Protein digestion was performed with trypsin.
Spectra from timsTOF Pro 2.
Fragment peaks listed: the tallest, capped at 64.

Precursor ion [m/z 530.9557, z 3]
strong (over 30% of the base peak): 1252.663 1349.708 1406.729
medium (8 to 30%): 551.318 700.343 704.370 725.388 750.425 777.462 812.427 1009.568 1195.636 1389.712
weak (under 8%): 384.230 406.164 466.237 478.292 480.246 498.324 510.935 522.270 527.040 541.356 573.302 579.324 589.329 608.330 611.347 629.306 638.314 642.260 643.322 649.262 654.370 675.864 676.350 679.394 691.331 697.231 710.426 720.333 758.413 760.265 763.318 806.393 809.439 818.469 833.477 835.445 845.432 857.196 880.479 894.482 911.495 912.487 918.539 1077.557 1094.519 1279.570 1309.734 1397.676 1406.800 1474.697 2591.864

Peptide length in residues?
It contains 15 residues.

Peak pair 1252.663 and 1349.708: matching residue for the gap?
Between the peaks lies a gap of 97.045, matching proline (P), for which the residue mass is 97.053.

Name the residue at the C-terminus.
R = arginine.

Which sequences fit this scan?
{"ALGPGGELEPERLPR": "confident"}

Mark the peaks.
y6^2	384.23
y4	541.36
y10-H2O^2	589.33
y6-NH3	750.43
b9-H2O	806.39
y8	1009.57
y10	1195.64
y11	1252.66
y12	1349.71
y13-NH3	1389.71
y13	1406.73

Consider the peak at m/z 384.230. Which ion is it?
m/z 384.230, ion y6^2, the last 6 residues (PERLPR), charge 2+.

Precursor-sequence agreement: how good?
The expected m/z is 530.9581, making the error -4.6 ppm.